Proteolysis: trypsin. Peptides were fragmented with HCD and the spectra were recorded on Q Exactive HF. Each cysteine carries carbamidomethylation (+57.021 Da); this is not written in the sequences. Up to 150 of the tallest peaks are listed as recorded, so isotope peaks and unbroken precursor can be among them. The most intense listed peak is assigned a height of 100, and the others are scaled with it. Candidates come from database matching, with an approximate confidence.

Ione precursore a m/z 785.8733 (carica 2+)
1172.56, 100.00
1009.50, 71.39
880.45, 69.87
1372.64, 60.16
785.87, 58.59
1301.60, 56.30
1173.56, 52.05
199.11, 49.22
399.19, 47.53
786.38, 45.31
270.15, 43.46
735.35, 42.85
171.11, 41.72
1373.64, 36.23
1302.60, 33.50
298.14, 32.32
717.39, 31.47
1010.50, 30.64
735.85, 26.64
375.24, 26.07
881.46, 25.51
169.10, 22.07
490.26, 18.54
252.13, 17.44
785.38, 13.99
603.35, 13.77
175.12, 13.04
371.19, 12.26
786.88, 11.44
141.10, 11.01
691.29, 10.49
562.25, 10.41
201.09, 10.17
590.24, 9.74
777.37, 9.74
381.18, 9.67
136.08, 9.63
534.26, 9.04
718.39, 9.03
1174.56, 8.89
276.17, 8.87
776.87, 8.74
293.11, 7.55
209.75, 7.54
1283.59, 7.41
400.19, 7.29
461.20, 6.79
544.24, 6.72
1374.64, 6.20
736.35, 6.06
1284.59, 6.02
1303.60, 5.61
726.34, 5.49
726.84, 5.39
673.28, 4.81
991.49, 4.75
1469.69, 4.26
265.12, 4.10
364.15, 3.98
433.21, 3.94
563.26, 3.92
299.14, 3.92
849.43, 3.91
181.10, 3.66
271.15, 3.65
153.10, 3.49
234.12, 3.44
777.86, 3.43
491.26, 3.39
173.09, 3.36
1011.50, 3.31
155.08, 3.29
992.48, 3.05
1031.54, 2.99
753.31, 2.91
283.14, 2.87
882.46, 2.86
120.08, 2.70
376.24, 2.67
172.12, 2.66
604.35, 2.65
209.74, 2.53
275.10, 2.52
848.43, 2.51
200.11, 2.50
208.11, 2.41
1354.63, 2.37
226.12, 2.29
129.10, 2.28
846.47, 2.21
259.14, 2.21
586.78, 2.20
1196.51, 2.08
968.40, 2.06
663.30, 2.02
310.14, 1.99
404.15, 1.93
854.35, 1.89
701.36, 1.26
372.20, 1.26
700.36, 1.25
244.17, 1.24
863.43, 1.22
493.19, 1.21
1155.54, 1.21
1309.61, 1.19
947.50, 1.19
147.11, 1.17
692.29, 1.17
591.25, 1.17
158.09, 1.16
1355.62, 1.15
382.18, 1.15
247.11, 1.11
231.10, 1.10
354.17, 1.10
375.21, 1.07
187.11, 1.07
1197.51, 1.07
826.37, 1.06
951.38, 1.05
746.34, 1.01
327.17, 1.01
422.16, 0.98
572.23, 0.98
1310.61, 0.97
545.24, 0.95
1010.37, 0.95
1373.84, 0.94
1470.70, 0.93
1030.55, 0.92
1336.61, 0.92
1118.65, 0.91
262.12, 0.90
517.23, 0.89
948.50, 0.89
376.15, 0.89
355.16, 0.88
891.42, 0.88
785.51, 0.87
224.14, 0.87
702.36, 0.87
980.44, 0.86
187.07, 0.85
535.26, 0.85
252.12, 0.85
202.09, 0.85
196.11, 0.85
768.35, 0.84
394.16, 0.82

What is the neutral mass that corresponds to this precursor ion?
1569.732 Da, calculated as (m/z − 1.00728) × 2.

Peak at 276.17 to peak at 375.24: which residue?
The difference is 99.07, which corresponds to valine (V), residue mass 99.07.

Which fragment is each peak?
136.08 = imm Y, 141.10 = internal-PA-CO, 158.09 = y1-NH3, 169.10 = internal-PA, 171.11 = a2, 172.12 = a2 isotope, 173.09 = internal-AE-CO, 175.12 = y1, 181.10 = b2-H2O, 199.11 = b2, 200.11 = b2 isotope, 201.09 = internal-AE, 202.09 = internal-AE isotope, 252.13 = b3-H2O, 259.14 = y2-NH3, 265.12 = internal-EY-CO, 270.15 = b3, 271.15 = b3 isotope, 275.10 = internal-EY-H2O, 276.17 = y2, 293.11 = internal-EY, 298.14 = internal-PAE, 299.14 = internal-PAE isotope, 364.15 = internal-AEY, 371.19 = a4, 372.20 = a4 isotope, 375.24 = y3, 376.24 = y3 isotope, 381.18 = b4-H2O, 382.18 = b4-H2O isotope, 399.19 = b4, 400.19 = b4 isotope, 404.15 = internal-EYE-H2O, 422.16 = internal-EYE, 461.20 = internal-PAEY, 490.26 = y4, 491.26 = y4 isotope, 493.19 = internal-AEYE, 534.26 = a5, 535.26 = a5 isotope, 544.24 = b5-H2O, 545.24 = b5-H2O isotope, 562.25 = b5, 563.26 = b5 isotope, 586.78 = y9(2+), 590.24 = internal-PAEYE, 591.25 = internal-PAEYE isotope, 603.35 = y5, 604.35 = y5 isotope, 663.30 = a6, 673.28 = b6-H2O, 691.29 = b6, 692.29 = b6 isotope, 700.36 = y6-NH3, 717.39 = y6, 718.39 = y6 isotope, 726.34 = y12-H2O(2+), 726.84 = y12-H2O(2+) isotope, 735.35 = y12(2+), 735.85 = y12(2+) isotope, 736.35 = y12(2+) 2nd isotope, 753.31 = internal-PAEYEY, 776.87 = precursor-H2O(2+), 777.37 = precursor-H2O(2+) isotope, 777.86 = precursor-H2O(2+) 2nd isotope, 785.87 = precursor(2+), 786.38 = precursor(2+) isotope, 786.88 = precursor(2+) 2nd isotope, 826.37 = a7, 854.35 = b7, 863.43 = y7-NH3, 880.45 = y7, 881.46 = y7 isotope, 882.46 = y7 2nd isotope, 951.38 = b8-NH3, 968.40 = b8, 991.49 = y8-H2O, 1009.50 = y8, 1010.50 = y8 isotope, 1011.50 = y8 2nd isotope, 1172.56 = y9, 1173.56 = y9 isotope, 1174.56 = y9 2nd isotope, 1196.51 = b10, 1197.51 = b10 isotope, 1283.59 = y10-H2O, 1284.59 = y10-H2O isotope, 1301.60 = y10, 1302.60 = y10 isotope, 1303.60 = y10 2nd isotope, 1354.63 = y11-H2O, 1355.62 = y11-H2O isotope, 1372.64 = y11, 1373.64 = y11 isotope, 1374.64 = y11 2nd isotope, 1469.69 = y12, 1470.70 = y12 isotope

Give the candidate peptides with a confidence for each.
TPAEYEYNIDVTR
Reliability: 0.99

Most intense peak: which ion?
The ion y9 gives the peak at m/z 1172.56; it corresponds to the last 9 residues (YEYNIDVTR), charge 1+.

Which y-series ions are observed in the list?
y1, y2, y3, y4, y5, y6, y7, y8, y9, y10, y11 and y12.

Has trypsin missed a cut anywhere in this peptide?
It has none.

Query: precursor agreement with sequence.
The calculated m/z comes out at 785.8728, for an error of +0.6 ppm.